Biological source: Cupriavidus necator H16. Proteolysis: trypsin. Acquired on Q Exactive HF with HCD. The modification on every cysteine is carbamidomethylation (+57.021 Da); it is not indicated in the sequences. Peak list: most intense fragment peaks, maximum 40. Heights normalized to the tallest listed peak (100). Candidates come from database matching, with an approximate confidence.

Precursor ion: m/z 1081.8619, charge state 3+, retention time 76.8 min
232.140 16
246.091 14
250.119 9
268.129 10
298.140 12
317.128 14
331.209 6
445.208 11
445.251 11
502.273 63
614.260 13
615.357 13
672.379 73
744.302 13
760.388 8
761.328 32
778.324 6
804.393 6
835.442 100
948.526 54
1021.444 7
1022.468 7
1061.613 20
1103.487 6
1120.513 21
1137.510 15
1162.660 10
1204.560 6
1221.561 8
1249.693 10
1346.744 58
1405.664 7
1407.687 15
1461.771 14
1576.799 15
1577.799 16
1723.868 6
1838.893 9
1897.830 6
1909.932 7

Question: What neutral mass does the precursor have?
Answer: 3242.564 Da, from (m/z − 1.00728) × 3.

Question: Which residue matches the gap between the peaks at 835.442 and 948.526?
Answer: The interval measures 113.084 and matches leucine or isoleucine (L/I), residue mass 113.084.

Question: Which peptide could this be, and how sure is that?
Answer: MNAPAEFPYVTLADFDDPSTLIYGIGNVGR
Confidence: 99%
Also possible: none close

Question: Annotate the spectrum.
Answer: 835.442 (y8), 672.379 (y7), 502.273 (y5), 1346.744 (y13), 948.526 (y9), 761.328 (b7), 1120.513 (b10), 1061.613 (y10), 232.140 (y2), 1577.799 (y15+i), 1576.799 (y15), 1461.771 (y14), 246.091 (b2), 317.128 (b3), 614.260 (b6), 615.357 (y6), 744.302 (b7-NH3), 298.140 (int. PAE), 445.208 (int. PAEF), 445.251 (y4), 1162.660 (y11), 1249.693 (y12), 1838.893 (y17), 1221.561 (b11), 1021.444 (b9), 1909.932 (y18), 1723.868 (y16), 1897.830 (b17), 331.209 (y3), 1103.487 (b10-NH3)

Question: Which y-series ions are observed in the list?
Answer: y2, y3, y4, y5, y6, y7, y8, y9, y10, y11, y12, y13, y14, y15, y16, y17 and y18.

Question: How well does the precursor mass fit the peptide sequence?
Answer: Using the theoretical m/z of 1081.8604, one obtains an error of +1.4 ppm.